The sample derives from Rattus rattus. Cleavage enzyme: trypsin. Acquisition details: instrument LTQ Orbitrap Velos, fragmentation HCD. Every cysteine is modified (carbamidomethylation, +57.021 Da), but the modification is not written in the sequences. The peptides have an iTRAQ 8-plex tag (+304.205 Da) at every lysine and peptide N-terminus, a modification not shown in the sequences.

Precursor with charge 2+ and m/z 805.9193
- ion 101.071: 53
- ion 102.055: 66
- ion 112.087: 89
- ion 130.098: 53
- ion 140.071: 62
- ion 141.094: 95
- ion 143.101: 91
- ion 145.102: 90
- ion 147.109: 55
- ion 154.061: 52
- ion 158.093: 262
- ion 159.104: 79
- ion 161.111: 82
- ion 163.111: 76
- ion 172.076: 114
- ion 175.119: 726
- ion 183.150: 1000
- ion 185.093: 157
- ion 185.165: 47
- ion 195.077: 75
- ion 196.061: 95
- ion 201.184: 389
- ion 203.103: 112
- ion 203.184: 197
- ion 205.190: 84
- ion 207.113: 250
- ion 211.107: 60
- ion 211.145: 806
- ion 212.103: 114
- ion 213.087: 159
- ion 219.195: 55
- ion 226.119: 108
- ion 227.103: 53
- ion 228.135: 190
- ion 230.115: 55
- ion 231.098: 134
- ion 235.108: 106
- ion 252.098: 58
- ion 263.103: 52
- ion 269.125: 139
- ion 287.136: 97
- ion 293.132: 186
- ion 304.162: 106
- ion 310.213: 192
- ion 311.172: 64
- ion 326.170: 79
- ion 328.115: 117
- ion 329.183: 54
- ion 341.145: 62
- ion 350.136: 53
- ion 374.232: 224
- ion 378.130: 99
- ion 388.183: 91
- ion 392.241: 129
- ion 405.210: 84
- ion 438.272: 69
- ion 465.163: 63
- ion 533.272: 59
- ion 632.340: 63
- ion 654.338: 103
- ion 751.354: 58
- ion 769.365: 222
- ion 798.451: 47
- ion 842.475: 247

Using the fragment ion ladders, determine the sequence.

Since the precursor at m/z 805.9193 has charge 2+, its neutral mass is 1609.824 Da.

y ions, from the C-terminus, starting at water plus a proton (19.018):
y1 175.119: +156.101 = R
y2 304.162: +129.043 = E
y3 405.210: +101.048 = T
y4 533.272: +128.062 = Q
y5 632.340: +99.068 = V
y7 842.475: +210.135 = possibly L/I + P
From the final y ion to the full peptide (MH+): 768.36 = a gap of unknown composition

b series, N-terminal residue first, counted from a proton (1.007):
b1 392.241: +391.234 = S with the terminal +304.21
b3 654.338: +262.097 = possibly D + F, or M + M
b4 769.365: +115.027 = D

These singly charged ions give only part of the sequence: S{262.097}D{210.135}VQTER.

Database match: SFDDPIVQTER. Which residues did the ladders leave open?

FD accounts for the 262.097 gap (calc. 262.095).
PI accounts for the 210.135 gap (calc. 210.137).
Its calculated mass is 1609.825 Da, and the precursor gives 1609.824.

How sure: high, 99%
Marked peaks:
101.071 → immonium Q
102.055 → immonium E
112.087 → immonium R-17
158.093 → y1-17
175.119 → y1
287.136 → y2-17
304.162 → y2
310.213 → internal-PIV
311.172 → internal-VQT-18
326.170 → internal-DPI
328.115 → internal-DDP
329.183 → internal-VQT
378.130 → internal-FDD
388.183 → y3-17
392.241 → b1
405.210 → y3
438.272 → internal-PIVQ
533.272 → y4
632.340 → y5
654.338 → b3
751.354 → b4-18
769.365 → b4
842.475 → y7